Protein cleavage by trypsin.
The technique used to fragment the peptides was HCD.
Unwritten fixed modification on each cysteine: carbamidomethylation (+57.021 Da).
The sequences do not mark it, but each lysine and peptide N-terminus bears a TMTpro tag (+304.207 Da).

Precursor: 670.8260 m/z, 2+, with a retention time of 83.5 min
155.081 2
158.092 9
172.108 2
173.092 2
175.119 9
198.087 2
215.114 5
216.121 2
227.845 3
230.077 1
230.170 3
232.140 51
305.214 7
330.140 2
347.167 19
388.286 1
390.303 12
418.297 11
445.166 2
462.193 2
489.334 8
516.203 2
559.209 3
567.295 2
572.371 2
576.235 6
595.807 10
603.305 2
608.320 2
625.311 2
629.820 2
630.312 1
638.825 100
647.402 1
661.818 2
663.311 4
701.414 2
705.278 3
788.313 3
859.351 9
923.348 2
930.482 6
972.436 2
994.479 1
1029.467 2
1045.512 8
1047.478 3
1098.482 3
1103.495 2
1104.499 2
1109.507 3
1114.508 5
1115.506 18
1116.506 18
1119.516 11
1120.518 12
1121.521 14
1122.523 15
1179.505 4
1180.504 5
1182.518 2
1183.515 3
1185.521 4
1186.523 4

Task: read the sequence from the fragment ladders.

Precursor record: m/z 670.8260 | charge 2+ | neutral mass 1339.637 Da.

Starting from water plus a proton (19.018), the y series reads from the C-terminus:
y1 175.119: +156.101 = R
y2 232.140: +57.021 = G
y3 347.167: +115.027 = D
y4 462.193: +115.026 = D
y5 576.235: +114.042 = N
y6 705.278: +129.043 = E
y8 923.348: +218.070 = a gap that may be A + M(+15.99), or M + S (this step gives no order)
Remaining mass between the last y ion and MH+: 417.30 = L/I with the terminal +304.21

We read the b series from the N-terminus, starting from a proton (1.007):
b1 418.297: +417.290 = L/I with the terminal +304.21
b2 489.334: +71.037 = A
b ion 994.479: +505.145 = a gap, left open
b ion 1109.507: +115.028 = D
Between the last b ion and the whole peptide (MH+ - H2O): 213.13 = a gap that may be G + R, or N + V (this step gives no order)

Between the cleavages of b 489.334 and y 705.278, by the precursor mass: 147.04 = M(+15.99)

Matched peptide: IAM(ox)ENDDGR. Calculated mass: 1339.636 Da. These steps cannot tell L from I.

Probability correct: 99%
Fragment matches: y1-NH3 158.092; y1 175.119; y2-NH3 215.114; y2 232.140; tag ion 305.214; y3-NH3 330.140; y3 347.167; a1 390.303; b1 418.297; y4-NH3 445.166; y4 462.193; b2 489.334; y5-NH3 559.209; b3-CH4SO 572.371; y5 576.235; precursor-CH4SO^2+ 638.825; precursor-H2O^2+ 661.818; b4-CH4SO 701.414; y6 705.278; y7-CH4SO 788.313; y8-CH4SO 859.351; y8 923.348; b6-CH4SO 930.482; b6 994.479; b7-CH4SO 1045.512; b7 1109.507